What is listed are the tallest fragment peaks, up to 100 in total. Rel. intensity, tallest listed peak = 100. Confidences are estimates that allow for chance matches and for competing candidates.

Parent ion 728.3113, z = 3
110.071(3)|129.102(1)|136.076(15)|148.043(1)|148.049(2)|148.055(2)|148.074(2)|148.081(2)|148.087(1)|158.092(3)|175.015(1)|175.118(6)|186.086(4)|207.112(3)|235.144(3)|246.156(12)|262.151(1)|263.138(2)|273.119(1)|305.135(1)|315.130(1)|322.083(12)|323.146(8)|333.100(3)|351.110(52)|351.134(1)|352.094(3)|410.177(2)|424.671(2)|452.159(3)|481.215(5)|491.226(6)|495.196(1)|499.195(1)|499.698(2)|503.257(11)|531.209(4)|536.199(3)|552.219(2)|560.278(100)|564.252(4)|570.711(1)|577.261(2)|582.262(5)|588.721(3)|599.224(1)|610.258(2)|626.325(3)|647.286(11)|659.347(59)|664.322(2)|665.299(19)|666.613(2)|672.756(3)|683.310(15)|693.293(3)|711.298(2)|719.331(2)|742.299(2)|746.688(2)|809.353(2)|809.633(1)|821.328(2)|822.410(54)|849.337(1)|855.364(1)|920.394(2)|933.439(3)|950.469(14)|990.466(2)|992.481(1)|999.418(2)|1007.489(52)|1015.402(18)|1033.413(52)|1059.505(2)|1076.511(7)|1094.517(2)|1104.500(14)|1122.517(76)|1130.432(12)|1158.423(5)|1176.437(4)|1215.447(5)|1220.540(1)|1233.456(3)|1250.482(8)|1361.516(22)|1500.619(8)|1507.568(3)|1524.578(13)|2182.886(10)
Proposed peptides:
- TEM(ox)TASSSSDYGQTSKM(ox)SPR | 60%
Peak identities:
822.410 y7
1007.489 y9
1361.516 b13
136.076 Imm-Y
950.469 y8
175.118 y1
1215.447 b12-H2O
1158.423 b11-H2O
1176.437 b11
1233.456 b12
158.092 y1-NH3
933.439 y8-NH3
990.466 y9-NH3

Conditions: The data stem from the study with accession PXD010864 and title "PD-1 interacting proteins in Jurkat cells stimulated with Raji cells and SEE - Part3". Organism(s): Homo sapiens. Sample conditions: strain: Jurkat T cells with Raji B cells; material: cell lysate; extract: Strep-Tactin affinity purification of PD-1 complexes. Digest: trypsin. Mass spectrometer used: Orbitrap Fusion Lumos. The peak lists were processed by MaxQuant, which moves fragments of known charge to their 1+ m/z.